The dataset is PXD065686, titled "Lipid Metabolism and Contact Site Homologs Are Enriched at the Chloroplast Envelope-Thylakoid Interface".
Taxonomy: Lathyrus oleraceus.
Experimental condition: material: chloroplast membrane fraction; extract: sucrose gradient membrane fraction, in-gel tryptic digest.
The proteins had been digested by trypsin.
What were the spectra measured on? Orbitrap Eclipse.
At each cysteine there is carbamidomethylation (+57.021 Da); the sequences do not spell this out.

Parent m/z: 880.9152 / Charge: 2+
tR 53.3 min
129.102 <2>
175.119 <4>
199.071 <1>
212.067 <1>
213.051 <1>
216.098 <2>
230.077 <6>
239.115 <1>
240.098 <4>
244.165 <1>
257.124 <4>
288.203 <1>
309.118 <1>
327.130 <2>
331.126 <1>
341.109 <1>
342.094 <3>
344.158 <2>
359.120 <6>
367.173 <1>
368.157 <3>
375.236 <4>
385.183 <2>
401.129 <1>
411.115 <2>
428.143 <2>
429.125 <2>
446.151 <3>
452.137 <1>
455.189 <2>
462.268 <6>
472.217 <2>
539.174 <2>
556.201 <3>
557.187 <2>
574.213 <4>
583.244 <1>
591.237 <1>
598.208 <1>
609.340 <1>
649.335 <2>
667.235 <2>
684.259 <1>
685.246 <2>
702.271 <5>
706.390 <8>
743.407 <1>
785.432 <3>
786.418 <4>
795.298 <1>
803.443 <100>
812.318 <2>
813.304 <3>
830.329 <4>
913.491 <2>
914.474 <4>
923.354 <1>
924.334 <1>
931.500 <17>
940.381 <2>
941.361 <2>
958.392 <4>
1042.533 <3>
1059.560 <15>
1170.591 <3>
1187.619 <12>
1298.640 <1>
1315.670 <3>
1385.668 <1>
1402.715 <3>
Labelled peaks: 175.119 (y1); 212.067 (b2-H2O); 213.051 (b2-NH3); 216.098 (int SQ); 230.077 (b2); 257.124 (int QQ); 288.203 (y2); 331.126 (a3); 341.109 (b3-H2O); 342.094 (b3-NH3); 344.158 (int SQQ); 359.120 (b3); 375.236 (y3); 385.183 (int QQQ); 428.143 (b4-H2O); 429.125 (b4-NH3); 446.151 (b4); 462.268 (y4); 472.217 (int SQQQ); 556.201 (b5-H2O); 557.187 (b5-NH3); 574.213 (b5); 609.340 (y5); 649.335 (y11-H2O++); 684.259 (b6-H2O); 685.246 (b6-NH3); 702.271 (b6); 706.390 (y6); 785.432 (y7-H2O); 786.418 (y7-NH3); 803.443 (y7); 812.318 (b7-H2O); 813.304 (b7-NH3); 830.329 (b7); 913.491 (y8-H2O); 914.474 (y8-NH3); 931.500 (y8); 940.381 (b8-H2O); 941.361 (b8-NH3); 958.392 (b8); 1042.533 (y9-NH3); 1059.560 (y9); 1170.591 (y10-NH3); 1187.619 (y10); 1298.640 (y11-NH3); 1315.670 (y11); 1402.715 (y12)
Sequence: DNESQQQQPPFSSLR
Posterior probability: 99%
Other possibilities: none
Elemental formula: C73H113N23O28; Theoretical neutral mass: 1759.8125 Da; Bonds covered: 13 of 14; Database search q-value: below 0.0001; From protein: DUF7887 domain-containing protein (KIW84_040311, A0A9D4X6R6); Protein positions: 32-46; Neutral mass: 1759.816 Da